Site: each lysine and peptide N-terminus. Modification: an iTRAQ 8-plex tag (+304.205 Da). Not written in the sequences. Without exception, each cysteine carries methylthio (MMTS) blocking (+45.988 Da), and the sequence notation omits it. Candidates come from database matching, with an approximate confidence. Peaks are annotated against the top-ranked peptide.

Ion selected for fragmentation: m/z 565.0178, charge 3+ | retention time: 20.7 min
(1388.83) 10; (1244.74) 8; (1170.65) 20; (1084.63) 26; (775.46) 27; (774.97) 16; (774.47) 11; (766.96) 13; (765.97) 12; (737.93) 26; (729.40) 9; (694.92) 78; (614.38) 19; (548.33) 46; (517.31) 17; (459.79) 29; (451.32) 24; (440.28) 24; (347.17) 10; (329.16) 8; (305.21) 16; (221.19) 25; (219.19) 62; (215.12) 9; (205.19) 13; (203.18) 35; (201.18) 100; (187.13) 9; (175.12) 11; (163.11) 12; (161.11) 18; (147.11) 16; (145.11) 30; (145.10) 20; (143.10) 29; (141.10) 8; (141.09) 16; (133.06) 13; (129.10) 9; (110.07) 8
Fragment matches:
- y1 +K, 451.32
- y2 +Y, 614.38
- y3 +D, 729.40
Putative IDs:
* AGVKDYK, 90%
Formula: C56[13C]21H129N18[15N]3O20 | Theoretical neutral mass: 1692.0338 Da | Explained intensity: 6% | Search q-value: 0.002 | Observed mass: 1692.032 Da | Order not fixed by the main ion series: A1-K4

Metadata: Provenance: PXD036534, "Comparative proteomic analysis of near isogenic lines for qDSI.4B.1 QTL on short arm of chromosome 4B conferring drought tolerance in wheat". Sample origin: Triticum aestivum. The sample: strain: near-isogenic line pair qDSI.4B.1-8; material: flag leaf; time: 7 days after anthesis; fraction: 8. Protease: trypsin. MS/MS acquired on Q Exactive HF.